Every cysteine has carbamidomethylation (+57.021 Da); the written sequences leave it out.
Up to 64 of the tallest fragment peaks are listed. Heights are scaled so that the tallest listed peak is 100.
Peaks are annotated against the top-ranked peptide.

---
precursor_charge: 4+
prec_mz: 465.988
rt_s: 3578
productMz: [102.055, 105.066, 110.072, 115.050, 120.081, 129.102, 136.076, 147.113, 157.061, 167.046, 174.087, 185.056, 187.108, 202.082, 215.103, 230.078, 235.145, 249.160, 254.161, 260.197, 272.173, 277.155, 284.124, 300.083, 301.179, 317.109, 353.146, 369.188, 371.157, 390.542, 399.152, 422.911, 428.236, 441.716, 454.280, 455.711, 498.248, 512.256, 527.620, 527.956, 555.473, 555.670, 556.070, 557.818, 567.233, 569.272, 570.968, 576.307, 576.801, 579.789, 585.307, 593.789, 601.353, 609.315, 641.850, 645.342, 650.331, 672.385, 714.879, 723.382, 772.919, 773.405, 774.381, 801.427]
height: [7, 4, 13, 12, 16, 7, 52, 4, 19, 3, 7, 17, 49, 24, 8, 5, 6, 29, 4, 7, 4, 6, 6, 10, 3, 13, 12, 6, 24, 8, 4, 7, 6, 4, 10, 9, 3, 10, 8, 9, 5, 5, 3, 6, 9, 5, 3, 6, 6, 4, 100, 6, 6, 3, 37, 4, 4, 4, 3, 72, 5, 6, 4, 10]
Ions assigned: E immonium (102.055), H immonium (110.072), F immonium (120.081), y1-H2O+ (129.102), Y immonium (136.076), y1+ (147.113), a2+ (174.087), b2-NH3+ (185.056), int. DV-CO (187.108), b2+ (202.082), int. DV (215.103), int. ND (230.078), int. YL-CO (249.160), int. PR (254.161), y2+ (260.197), int. YL (277.155), b3-NH3+ (300.083), y5++ (301.179), b3+ (317.109), int. PRD (369.188), y10+++ (390.542), b4-NH3+ (399.152), y11+++ (428.236), y4+ (454.280), int. PRDEA (569.272), y10-H2O++ (576.307), y10++ (585.307), y5+ (601.353), y11++ (641.850), y6+ (672.385), y12++ (723.382), y13++ (772.919), y7+ (801.427)
Candidate: SNDVYLPRDEAFGHLK, very strong, 99%
Elemental formula: C83H125N23O26
Matched intensity: 72%
Bonds covered: 11 of 15
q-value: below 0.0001

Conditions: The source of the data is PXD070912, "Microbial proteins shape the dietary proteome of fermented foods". Proteins were digested with trypsin. MS instrument: Orbitrap Exploris 480 | fragmentation: HCD.